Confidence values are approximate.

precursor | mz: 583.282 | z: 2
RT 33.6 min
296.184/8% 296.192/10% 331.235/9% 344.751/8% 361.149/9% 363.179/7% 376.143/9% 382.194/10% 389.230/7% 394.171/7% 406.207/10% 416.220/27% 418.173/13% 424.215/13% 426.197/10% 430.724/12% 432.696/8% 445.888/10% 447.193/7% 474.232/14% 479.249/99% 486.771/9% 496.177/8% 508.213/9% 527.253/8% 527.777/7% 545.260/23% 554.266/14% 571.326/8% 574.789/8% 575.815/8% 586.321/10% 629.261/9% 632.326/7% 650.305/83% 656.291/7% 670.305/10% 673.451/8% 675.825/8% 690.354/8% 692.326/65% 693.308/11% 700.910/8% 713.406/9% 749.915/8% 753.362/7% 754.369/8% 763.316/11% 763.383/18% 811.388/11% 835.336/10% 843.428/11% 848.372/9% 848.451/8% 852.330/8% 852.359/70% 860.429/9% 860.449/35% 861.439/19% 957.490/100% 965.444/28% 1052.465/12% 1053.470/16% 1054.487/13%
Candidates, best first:
  LSLC[Carbamidomethyl]FEGSPR: 0.99
Mods: carbamidomethylation on C4
Theoretical neutral mass: 1164.5597 Da
Cleavages seen: 6 of 9
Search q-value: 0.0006
Observed mass: 1164.549 Da
Peptide ends: one end was not made by the enzyme
Order not shown by the fragments: G7-R10
Fragment annotation:
ion	m/z
y7+	852.359
y6+	692.326
y8+	965.444
y4+	416.220
y5+	545.260
b4+	474.232
y7-NH3++	418.173
y9+	1052.465
y7-NH3+	835.336
b3-H2O+	296.192
int SLC[Carbamidomethyl]F	508.213
int SLC[Carbamidomethyl]	361.149
y5-H2O+	527.253

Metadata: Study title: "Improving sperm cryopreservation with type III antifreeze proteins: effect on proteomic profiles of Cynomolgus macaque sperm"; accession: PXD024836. Sample details: organism: Macaca fascicularis; material: sperm. Proteins were subjected to digestion with trypsin. Acquisition instrument: timsTOF Pro.